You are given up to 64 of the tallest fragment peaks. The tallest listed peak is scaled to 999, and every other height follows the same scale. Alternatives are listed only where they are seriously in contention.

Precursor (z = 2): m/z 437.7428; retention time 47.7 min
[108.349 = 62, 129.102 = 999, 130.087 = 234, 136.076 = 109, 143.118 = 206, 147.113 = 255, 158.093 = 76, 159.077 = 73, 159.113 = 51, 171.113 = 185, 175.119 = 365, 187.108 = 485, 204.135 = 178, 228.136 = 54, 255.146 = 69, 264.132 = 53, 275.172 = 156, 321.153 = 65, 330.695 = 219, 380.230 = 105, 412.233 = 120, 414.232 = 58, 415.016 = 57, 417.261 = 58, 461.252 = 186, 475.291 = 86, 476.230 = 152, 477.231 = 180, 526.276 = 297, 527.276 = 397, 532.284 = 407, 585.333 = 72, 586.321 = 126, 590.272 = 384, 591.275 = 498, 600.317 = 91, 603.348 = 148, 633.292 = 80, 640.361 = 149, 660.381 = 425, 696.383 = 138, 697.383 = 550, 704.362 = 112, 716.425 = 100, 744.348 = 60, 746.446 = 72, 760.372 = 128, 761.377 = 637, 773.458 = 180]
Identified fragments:
| m/z | ion |
|---|---|
| 129.102 | y1-H2O |
| 130.087 | y1-NH3 |
| 147.113 | y1 |
| 187.108 | a2 |
| 204.135 | y2 |
| 275.172 | y3 |
| 330.695 | y6^2 |
| 380.230 | y7^2 |
| 414.232 | b4 |
| 461.252 | y4 |
| 532.284 | y5 |
| 600.317 | b5 |
| 660.381 | y6 |
Best hit: DVKAWAGK (high)
Modified residues: none; Elemental formula: C40H63N11O11; Intensity explained: 38%; Cleavages seen: 7 of 7; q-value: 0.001; Source protein: Cytochrome b-c1 complex subunit 1, mitochondrial (COR1, P07256); Species: Saccharomyces cerevisiae; Neutral mass: 873.471 Da; Residues the ladder does not order: none

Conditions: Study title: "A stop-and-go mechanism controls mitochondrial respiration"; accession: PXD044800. Species sampled: Saccharomyces cerevisiae. Experimental condition: material: mitochondria. Proteins were cut into peptides with trypsin. Acquisition instrument: Orbitrap Exploris 480.